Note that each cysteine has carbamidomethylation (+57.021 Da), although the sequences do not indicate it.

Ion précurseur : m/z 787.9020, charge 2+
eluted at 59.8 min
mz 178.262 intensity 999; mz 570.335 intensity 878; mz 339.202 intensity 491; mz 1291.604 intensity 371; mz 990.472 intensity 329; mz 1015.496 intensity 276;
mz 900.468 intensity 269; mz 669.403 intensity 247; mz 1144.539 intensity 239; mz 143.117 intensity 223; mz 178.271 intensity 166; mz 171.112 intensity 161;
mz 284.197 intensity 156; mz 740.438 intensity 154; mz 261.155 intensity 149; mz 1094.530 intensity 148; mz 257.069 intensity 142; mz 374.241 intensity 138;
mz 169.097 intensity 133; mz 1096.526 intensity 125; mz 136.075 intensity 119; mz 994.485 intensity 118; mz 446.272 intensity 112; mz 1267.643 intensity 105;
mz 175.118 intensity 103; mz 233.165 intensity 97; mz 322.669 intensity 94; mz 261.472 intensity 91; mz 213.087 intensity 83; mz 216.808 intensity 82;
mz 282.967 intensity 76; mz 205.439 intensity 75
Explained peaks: y1 +R at 175.12 | y5 at 570.34 | y6 +V at 669.40 | y7 +A at 740.44 | y8 +C at 900.47 | y9 +D at 1015.50 | y10 +E at 1144.54 | y11 +F at 1291.60 | b2 +AV at 171.11 | b3 +I at 284.20 | a2 at 143.12
Candidate peptides:
#1 AVIFEDCAVPLANR (almost certain)
Molecular formula: C69H111N19O21S | Error: -1.8 ppm | Intensity explained: 44% | Bond coverage: 9 of 13 | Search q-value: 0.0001 | Protein: Isobutyryl-CoA dehydrogenase, mitochondrial (ACAD8, A0A096ML57) | Protein positions: 245-258 | Measured neutral mass: 1573.789 Da | Order taken from the database: A1-V2, P10-N13

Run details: Protein cleavage by trypsin. Instrument: Orbitrap Fusion Lumos; fragmentation: HCD.